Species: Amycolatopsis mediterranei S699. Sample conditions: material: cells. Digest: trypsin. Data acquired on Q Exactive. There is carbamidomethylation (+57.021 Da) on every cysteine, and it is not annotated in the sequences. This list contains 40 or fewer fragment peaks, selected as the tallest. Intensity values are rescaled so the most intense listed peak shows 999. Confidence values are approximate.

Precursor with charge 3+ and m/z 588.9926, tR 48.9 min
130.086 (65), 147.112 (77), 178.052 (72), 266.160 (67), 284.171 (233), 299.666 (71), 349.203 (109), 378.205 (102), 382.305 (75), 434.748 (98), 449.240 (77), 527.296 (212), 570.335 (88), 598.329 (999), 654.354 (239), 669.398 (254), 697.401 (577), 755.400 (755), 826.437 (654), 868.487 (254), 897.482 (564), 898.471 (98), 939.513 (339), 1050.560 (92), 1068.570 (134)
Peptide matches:
1. RGIEAAVEAITEQLHK: very high, 99%
Mods: none; Calculated mass: 1763.9530 Da; Precursor error: +1.7 ppm; Intensity explained: 96%; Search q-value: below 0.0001; Precursor neutral mass: 1763.956 Da
Ions assigned: 130.086 (y1-NH3) | 147.112 (y1) | 266.160 (y2-H2O) | 284.171 (y2) | 299.666 (b6++) | 349.203 (b7++) | 378.205 (y6++) | 434.748 (y7++) | 449.240 (b9++) | 527.296 (b5) | 570.335 (a6) | 598.329 (b6) | 654.354 (y5) | 669.398 (a7) | 697.401 (b7) | 755.400 (y6) | 826.437 (b8) | 868.487 (y7) | 897.482 (b9) | 939.513 (y8) | 1050.560 (y9-H2O) | 1068.570 (y9)